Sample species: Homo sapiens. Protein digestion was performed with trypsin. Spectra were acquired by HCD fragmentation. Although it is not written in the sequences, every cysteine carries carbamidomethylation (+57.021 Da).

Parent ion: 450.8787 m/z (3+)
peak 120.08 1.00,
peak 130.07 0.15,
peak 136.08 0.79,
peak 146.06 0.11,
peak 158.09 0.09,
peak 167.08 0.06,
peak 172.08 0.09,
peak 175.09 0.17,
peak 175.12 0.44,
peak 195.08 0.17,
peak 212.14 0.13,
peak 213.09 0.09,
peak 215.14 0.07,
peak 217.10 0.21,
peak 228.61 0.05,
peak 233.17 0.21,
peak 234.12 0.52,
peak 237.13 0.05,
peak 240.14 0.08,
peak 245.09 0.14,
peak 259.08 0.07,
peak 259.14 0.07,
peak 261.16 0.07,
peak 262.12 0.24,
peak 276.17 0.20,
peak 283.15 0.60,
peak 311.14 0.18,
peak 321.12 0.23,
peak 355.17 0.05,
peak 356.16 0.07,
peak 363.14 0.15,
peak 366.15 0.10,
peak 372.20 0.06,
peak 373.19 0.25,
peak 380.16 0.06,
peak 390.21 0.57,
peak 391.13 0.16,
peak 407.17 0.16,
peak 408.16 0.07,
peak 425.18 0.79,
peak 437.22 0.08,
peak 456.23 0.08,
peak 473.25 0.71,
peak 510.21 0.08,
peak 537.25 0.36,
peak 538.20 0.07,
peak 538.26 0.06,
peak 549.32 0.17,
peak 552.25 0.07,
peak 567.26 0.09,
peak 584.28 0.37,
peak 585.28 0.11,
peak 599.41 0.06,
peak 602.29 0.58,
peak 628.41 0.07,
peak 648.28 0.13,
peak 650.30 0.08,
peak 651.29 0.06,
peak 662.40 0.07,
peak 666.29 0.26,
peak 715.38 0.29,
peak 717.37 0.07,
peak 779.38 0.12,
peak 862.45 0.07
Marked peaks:
mz,ion
175.12,y_1
276.17,y_2
390.21,y_3
537.25,y_4
666.29,y_5
779.38,y_6
262.12,b_2
425.18,b_3
158.09,y_1-NH3
259.14,y_2-NH3
372.20,y_3-H2O
373.19,y_3-NH3
473.25,y_4-CH4SO
602.29,y_5-CH4SO
648.28,y_5-H2O
715.38,y_6-CH4SO
862.45,y_7-CH4SO
245.09,b_2-NH3
407.17,b_3-H2O
408.16,b_3-NH3
234.12,a_2
233.17,internal FL-CO
261.16,internal FL
283.15,internal FY-CO
311.14,internal FY
363.14,internal M(ox)NT
391.13,internal EM(ox)N
120.08,immonium F
136.08,immonium Y
Candidate: NFYFLEM(ox)NTR [very high, 99%]
Monoisotopic mass: 1349.6074 Da
Mass error: +5.1 ppm
Protein match: Propionyl-CoA carboxylase alpha chain, mitochondrial (PCCA, P05165)
Observed mass: 1349.614 Da
Residues the ladder does not order: N1-F2